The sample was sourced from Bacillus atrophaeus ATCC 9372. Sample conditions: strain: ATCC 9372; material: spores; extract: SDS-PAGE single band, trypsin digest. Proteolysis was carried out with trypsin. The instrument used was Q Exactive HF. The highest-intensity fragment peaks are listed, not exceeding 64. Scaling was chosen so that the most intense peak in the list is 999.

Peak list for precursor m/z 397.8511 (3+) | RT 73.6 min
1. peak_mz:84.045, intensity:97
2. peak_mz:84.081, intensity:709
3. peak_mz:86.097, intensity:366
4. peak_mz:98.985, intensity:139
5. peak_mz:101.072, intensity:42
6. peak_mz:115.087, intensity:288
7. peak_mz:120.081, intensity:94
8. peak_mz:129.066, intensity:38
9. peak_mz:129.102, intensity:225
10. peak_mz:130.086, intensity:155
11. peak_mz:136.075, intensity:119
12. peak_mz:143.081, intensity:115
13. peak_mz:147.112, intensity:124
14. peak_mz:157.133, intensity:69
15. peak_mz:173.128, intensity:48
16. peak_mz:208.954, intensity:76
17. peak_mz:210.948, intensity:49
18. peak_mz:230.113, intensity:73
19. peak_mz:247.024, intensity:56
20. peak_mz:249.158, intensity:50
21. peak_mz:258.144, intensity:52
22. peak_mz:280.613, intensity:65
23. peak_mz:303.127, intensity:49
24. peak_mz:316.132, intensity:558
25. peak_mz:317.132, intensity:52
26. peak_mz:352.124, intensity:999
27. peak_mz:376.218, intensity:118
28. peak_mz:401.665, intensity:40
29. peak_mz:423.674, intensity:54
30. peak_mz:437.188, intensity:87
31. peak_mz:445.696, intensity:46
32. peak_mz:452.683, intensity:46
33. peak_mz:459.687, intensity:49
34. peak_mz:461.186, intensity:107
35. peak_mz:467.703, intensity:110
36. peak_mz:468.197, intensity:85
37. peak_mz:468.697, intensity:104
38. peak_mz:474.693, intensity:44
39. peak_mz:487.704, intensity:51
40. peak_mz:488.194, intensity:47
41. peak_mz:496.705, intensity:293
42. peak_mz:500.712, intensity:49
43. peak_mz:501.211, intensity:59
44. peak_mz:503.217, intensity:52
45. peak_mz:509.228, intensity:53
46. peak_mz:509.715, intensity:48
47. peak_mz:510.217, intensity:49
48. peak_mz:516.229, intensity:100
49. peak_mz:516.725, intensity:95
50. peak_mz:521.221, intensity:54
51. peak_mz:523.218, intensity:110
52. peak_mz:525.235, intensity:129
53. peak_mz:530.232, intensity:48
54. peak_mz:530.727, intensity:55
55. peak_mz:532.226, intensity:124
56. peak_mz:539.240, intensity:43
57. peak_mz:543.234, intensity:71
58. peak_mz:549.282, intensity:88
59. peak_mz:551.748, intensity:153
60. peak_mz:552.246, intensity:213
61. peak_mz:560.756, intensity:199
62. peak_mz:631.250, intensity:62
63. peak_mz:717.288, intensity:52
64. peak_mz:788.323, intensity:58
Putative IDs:
* AAIYMDITQK with a calcium ion in place of two protons (+37.947 Da) (unlocalised) (high)
Identified fragments:
mz,ion
147.112,y1
376.218,y3
468.697,y7^2+
525.235,y8^2+
560.756,y9^2+
143.081,b2
129.102,y1-H2O
130.086,y1-NH3
258.144,y2-NH3
459.687,y7-H2O^2+
516.229,y8-H2O^2+
516.725,y8-NH3^2+
551.748,y9-H2O^2+
552.246,y9-NH3^2+
115.087,a2
84.045,Imm-Q-NH3
84.081,Imm-K-NH3
86.097,Imm-L/I
101.072,Imm-Q
136.075,Imm-Y